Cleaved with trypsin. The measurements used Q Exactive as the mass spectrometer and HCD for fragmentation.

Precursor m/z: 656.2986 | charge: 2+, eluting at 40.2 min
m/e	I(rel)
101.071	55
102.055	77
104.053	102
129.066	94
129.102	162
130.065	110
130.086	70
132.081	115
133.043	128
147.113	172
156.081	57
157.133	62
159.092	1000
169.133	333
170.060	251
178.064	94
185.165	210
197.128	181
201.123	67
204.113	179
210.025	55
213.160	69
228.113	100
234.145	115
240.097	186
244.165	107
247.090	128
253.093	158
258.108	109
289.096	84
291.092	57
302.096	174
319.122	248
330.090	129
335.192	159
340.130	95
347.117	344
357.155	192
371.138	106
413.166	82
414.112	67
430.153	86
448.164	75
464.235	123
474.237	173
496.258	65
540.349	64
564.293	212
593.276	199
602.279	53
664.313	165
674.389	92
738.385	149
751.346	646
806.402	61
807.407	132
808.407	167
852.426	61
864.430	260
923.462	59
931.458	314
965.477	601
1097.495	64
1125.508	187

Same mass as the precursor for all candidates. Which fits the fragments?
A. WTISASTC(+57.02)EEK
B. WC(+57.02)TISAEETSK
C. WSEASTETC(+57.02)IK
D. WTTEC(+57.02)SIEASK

Choose B, WC(+57.02)TISAEETSK.

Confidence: 99%
Explained peaks: 102.055 [immonium E] | 129.102 [y1-H2O] | 130.086 [y1-NH3] | 133.043 [immonium C(cam)] | 147.113 [y1] | 159.092 [immonium W] | 201.123 [int(IS)] | 234.145 [y2] | 319.122 [a2] | 335.192 [y3] | 347.117 [b2] | 430.153 [b3-H2O] | 448.164 [b3] | 464.235 [y4] | 474.237 [y9-H2O(2+)] | 593.276 [y5] | 664.313 [y6] | 751.346 [y7] | 864.430 [y8] | 965.477 [y9] | 1125.508 [y10]